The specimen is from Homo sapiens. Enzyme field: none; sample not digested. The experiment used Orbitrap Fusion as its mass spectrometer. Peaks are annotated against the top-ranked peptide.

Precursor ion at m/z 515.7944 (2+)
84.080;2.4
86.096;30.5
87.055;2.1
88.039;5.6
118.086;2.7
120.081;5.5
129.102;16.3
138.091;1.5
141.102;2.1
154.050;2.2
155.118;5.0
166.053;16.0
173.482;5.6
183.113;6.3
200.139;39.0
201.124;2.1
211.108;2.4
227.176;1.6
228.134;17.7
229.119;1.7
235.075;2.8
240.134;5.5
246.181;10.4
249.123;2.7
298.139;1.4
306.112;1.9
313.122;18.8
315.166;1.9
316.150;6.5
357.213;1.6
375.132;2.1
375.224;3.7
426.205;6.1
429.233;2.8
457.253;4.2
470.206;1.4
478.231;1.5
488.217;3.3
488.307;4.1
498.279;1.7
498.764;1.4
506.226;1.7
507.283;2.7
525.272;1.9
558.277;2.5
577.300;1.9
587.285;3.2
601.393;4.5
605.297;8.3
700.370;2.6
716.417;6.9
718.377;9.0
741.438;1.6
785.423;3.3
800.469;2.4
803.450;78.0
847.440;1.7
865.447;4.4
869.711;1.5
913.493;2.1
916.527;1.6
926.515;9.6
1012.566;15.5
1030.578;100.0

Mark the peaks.
- y1, 118.09
- y2, 246.18
- y3, 375.22
- y4, 488.31
- y5, 601.39
- y6, 716.42
- y7, 803.45
- y8, 916.53
- b2, 228.13
- b3, 315.17
- b8, 913.49
- b8++, 457.25
- y3-H2O, 357.21
- b2-NH3, 211.11
- b3-NH3, 298.14
- a1, 87.06
- a2, 200.14
- precursor-NH3++, 507.28
- precursor, 1030.58
- LS-H2O internal, 183.11
- LS internal, 201.12
- LL internal, 227.18
- DL internal, 229.12
- LSD internal, 316.15
- LSDL internal, 429.23
- immonium K-NH3, 84.08
- immonium L/I, 86.10
- immonium D, 88.04

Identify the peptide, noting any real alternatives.
NLSDLLEKV
Probability: 99%

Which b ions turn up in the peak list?
b2, b3 and b8.

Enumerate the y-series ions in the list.
y1, y2, y3, y4, y5, y6, y7 and y8.